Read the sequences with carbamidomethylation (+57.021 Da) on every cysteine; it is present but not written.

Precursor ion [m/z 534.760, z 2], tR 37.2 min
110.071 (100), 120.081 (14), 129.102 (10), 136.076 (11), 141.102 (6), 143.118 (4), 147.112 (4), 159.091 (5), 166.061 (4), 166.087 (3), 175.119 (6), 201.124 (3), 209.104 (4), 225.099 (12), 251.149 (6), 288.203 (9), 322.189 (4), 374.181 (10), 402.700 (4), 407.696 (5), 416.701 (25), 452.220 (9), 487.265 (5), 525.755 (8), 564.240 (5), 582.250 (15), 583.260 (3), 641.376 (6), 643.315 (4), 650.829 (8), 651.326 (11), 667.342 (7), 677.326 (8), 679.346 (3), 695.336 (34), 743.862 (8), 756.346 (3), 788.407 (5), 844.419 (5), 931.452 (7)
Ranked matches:
* HSIEDIHAF: confident
Calculated monoisotopic mass: 1067.5036 Da | Specificity: one end was not made by the enzyme
Annotation:
110.071	imm. H
120.081	imm. F
166.087	y1
201.124	int SI
209.104	int HA
225.099	b2
251.149	int IH
322.189	int IHA
374.181	y3
407.696	b7-H2O++
416.701	b7++
452.220	b8++
487.265	y4
525.755	parent-H2O++
564.240	b5-H2O
582.250	b5
667.342	a6
677.326	b6-H2O
695.336	b6
844.419	y7
931.452	y8

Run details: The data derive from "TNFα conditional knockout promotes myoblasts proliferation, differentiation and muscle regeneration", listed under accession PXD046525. Taxon: Mus musculus. Conditions of this sample: material: primary myoblasts; genotype: floxed control (Tnf flox); time: 2 days differentiation; extract: cytoplasmic protein fraction. Proteolytic enzyme: trypsin. Setup: Orbitrap Exploris 480, HCD.